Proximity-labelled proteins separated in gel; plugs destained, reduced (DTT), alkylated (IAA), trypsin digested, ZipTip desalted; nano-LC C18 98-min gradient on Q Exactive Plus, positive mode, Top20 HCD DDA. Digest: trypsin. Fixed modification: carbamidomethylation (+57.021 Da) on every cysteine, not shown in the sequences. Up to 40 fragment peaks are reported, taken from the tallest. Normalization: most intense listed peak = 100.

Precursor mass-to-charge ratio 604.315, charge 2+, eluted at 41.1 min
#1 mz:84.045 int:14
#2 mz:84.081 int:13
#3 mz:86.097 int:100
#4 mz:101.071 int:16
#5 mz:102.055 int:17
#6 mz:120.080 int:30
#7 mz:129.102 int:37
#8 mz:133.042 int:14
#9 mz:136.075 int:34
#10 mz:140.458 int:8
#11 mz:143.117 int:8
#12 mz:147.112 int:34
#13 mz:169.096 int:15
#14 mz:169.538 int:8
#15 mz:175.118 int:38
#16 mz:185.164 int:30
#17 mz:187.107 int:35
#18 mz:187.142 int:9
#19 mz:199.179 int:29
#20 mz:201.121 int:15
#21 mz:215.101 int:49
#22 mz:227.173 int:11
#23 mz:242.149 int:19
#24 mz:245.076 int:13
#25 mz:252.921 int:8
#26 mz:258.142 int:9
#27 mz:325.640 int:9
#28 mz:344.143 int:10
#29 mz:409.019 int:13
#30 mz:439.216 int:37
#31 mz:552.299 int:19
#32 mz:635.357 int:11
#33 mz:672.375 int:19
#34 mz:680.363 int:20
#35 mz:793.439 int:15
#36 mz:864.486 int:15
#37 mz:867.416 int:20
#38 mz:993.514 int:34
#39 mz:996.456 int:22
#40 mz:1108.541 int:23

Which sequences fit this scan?
* VDEAIQIYEK - near certain

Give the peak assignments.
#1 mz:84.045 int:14 [imm. E-H2O]
#2 mz:84.081 int:13 [imm. K-NH3]
#3 mz:86.097 int:100 [imm. L/I]
#4 mz:101.071 int:16 [imm. Q]
#5 mz:102.055 int:17 [imm. E]
#6 mz:120.080 int:30 [unassigned]
#7 mz:129.102 int:37 [y1-H2O]
#8 mz:133.042 int:14 [unassigned]
#9 mz:136.075 int:34 [imm. Y]
#10 mz:140.458 int:8 [unassigned]
#11 mz:143.117 int:8 [unassigned]
#12 mz:147.112 int:34 [y1]
#13 mz:169.096 int:15 [unassigned]
#14 mz:169.538 int:8 [unassigned]
#15 mz:175.118 int:38 [unassigned]
#16 mz:185.164 int:30 [unassigned]
#17 mz:187.107 int:35 [a2]
#18 mz:187.142 int:9 [unassigned]
#19 mz:199.179 int:29 [unassigned]
#20 mz:201.121 int:15 [unassigned]
#21 mz:215.101 int:49 [b2]
#22 mz:227.173 int:11 [unassigned]
#23 mz:242.149 int:19 [int(IQ)]
#24 mz:245.076 int:13 [int(DE)]
#25 mz:252.921 int:8 [unassigned]
#26 mz:258.142 int:9 [y2-H2O]
#27 mz:325.640 int:9 [unassigned]
#28 mz:344.143 int:10 [b3]
#29 mz:409.019 int:13 [unassigned]
#30 mz:439.216 int:37 [y3]
#31 mz:552.299 int:19 [y4]
#32 mz:635.357 int:11 [unassigned]
#33 mz:672.375 int:19 [unassigned]
#34 mz:680.363 int:20 [y5]
#35 mz:793.439 int:15 [y6]
#36 mz:864.486 int:15 [y7]
#37 mz:867.416 int:20 [unassigned]
#38 mz:993.514 int:34 [y8]
#39 mz:996.456 int:22 [unassigned]
#40 mz:1108.541 int:23 [y9]

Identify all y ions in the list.
y1, y3, y4, y5, y6, y7, y8 and y9.

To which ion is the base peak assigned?
Assignment for m/z 86.097: imm. L/I, i.e. the immonium ion of leucine or isoleucine.

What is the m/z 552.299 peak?
That's y4 at m/z 552.299, in other words the last 4 residues (IYEK), charge 1+.

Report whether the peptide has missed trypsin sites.
No, none.